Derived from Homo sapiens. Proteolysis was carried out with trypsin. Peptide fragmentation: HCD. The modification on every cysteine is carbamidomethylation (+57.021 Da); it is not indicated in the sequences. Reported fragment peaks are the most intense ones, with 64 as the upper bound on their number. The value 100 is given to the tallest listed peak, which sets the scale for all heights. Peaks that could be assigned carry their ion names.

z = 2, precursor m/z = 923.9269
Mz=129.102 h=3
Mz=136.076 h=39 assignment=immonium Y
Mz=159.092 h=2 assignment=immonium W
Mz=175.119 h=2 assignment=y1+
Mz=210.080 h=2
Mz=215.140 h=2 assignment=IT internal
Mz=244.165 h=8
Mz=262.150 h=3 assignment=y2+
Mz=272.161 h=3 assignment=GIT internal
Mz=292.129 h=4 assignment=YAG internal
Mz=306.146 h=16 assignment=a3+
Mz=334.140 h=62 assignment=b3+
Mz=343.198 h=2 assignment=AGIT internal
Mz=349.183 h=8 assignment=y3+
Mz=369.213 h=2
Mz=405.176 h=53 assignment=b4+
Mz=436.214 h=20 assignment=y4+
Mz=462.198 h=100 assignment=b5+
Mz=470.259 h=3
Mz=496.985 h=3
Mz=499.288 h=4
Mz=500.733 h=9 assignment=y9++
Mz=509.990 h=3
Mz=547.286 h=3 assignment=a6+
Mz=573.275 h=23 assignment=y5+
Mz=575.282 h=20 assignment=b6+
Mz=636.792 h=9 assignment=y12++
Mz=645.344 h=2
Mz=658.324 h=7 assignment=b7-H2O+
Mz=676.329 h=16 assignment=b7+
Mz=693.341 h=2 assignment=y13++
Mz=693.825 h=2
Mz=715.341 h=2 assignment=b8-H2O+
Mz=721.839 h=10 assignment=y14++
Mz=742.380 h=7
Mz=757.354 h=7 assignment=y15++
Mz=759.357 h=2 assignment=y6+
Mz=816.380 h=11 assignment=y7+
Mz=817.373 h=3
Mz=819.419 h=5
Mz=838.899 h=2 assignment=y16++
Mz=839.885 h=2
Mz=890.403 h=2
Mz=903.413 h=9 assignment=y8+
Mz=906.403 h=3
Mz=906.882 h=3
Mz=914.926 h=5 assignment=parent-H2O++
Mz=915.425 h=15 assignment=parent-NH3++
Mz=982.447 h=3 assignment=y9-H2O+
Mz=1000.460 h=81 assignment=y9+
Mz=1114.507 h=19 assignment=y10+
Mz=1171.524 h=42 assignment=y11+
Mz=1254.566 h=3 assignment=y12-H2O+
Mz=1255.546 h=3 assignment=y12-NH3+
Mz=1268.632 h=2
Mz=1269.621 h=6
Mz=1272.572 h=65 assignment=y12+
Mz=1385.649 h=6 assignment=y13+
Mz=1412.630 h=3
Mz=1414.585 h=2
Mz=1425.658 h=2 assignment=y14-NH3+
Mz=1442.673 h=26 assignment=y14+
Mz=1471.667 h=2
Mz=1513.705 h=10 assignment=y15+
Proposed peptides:
1. [Acetyl]-GAYAGITGNPSGWHSSSR	firm
PTMs: acetylation on the N-terminus | Calculated monoisotopic mass: 1845.8394 Da | Precursor error: -0.1 ppm | Cleavages seen: 16 of 17 | Protein match: Vasculin-like protein 1 (GPBP1L1, Q9HC44) | Organism: Homo sapiens | Precursor neutral mass: 1845.839 Da | Stretches of unproven order: G1-A2